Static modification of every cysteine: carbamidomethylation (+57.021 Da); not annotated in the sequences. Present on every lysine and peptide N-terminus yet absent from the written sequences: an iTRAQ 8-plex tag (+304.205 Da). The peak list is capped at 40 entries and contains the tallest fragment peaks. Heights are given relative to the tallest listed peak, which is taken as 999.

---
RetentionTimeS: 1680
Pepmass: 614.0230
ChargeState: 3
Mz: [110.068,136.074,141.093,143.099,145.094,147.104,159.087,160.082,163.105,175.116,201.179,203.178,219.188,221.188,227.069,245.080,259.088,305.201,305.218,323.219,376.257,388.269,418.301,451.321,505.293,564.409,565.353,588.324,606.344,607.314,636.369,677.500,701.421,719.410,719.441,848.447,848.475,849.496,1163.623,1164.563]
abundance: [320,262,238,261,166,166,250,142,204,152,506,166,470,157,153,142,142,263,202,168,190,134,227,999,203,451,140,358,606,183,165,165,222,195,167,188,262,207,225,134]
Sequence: AETIEAEDLLK (prob. 0.99)
Formula: C67[13C]14H138N18[15N]2O27
Precursor error: +1.1 ppm
Matched intensity: 37%
Bond coverage: 8 of 10
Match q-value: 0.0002
Protein match: 5'-nucleotidase domain-containing protein (Ahy_A01g000554, A0A445EKR7)
Residues: 122-132
Organism: Arachis hypogaea
Neutral mass: 1839.047 Da
Residues whose order the peaks leave open: A6-D8
Ion assignments:
y1: 451.321
b3: 606.344
y2: 564.409
b3-H2O: 588.324
b5: 848.475
b4-H2O: 701.421
b2: 505.293
b4: 719.410
b1: 376.257
y3: 677.500

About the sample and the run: Origin (species): Arachis hypogaea. The protease used was trypsin. These spectra were measured on TripleTOF 5600.